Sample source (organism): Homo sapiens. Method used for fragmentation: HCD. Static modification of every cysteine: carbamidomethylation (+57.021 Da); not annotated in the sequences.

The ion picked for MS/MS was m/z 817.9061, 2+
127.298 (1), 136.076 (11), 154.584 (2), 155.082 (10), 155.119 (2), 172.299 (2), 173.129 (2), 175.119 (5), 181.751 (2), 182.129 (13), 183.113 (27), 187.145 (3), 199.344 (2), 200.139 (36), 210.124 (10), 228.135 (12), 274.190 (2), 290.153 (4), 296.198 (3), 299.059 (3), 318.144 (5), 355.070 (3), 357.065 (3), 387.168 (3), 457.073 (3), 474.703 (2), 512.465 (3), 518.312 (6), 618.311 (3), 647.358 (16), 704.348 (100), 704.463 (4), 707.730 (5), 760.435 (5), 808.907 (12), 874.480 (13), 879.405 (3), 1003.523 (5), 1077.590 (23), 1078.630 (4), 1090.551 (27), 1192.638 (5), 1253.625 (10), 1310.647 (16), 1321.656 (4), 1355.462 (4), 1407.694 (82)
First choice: QVPGYSENLELMVR [0.90]
Modifications: none; Formula: C71H115N19O23S; Mass error: -9.6 ppm; Share of listed intensity explained: 74%; Backbone bonds with an ion: 11 of 13; Protein's organism: Homo sapiens; Measured neutral mass: 1633.798 Da; Order taken from the database: Q1-V2, L11-M12
Peak labels:
136.076 → immonium Y
155.082 → int. PG
175.119 → y1+
200.139 → a2+
210.124 → b2-H2O+
228.135 → b2+
274.190 → y2+
318.144 → int. PGY
518.312 → y4+
618.311 → y10-H2O++
647.358 → y5+
704.348 → y12++
760.435 → y6+
808.907 → precursor-H2O++
874.480 → y7+
1003.523 → y8+
1090.551 → y9+
1253.625 → y10+
1310.647 → y11+
1407.694 → y12+